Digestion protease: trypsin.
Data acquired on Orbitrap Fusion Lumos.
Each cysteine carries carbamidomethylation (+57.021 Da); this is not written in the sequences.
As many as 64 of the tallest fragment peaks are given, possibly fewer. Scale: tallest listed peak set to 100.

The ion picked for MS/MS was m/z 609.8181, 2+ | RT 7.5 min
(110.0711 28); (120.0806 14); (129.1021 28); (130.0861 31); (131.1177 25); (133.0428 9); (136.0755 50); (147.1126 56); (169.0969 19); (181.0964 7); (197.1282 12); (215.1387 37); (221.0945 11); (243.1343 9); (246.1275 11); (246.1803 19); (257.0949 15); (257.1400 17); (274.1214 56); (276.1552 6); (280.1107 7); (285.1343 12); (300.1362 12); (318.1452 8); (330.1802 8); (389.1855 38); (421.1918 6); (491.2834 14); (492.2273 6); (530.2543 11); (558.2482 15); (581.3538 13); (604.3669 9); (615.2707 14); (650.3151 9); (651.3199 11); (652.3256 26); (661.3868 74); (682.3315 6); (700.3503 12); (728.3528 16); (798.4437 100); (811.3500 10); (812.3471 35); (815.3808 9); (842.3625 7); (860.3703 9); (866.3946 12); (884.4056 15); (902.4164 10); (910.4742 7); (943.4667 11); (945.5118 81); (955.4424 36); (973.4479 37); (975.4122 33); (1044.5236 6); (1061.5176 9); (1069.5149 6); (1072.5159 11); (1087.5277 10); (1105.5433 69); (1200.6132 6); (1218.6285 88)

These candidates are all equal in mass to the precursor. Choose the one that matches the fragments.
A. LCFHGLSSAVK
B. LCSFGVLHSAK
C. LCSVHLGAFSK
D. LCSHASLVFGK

The peptide is LCFHGLSSAVK (A). Matching the b and y ions to the spectrum gives 17 for A, 5 for B, 5 for C and 6 for D.

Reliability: 0.99
Matched peaks: 110.0711 immonium H, 120.0806 immonium F, 129.1021 y1-H2O, 130.0861 y1-NH3, 133.0428 immonium C(cam), 147.1126 y1, 246.1275 a2, 246.1803 y2, 257.1400 internal FH-CO, 274.1214 b2, 285.1343 internal FH, 421.1918 b3, 491.2834 y5, 530.2543 a4, 558.2482 b4, 604.3669 y6, 615.2707 b5, 661.3868 y7, 728.3528 b6, 798.4437 y8, 815.3808 b7, 884.4056 b8-H2O, 902.4164 b8, 945.5118 y9, 955.4424 b9-H2O, 973.4479 b9, 1044.5236 a10, 1072.5159 b10, 1087.5277 y10-H2O, 1105.5433 y10, 1218.6285 precursor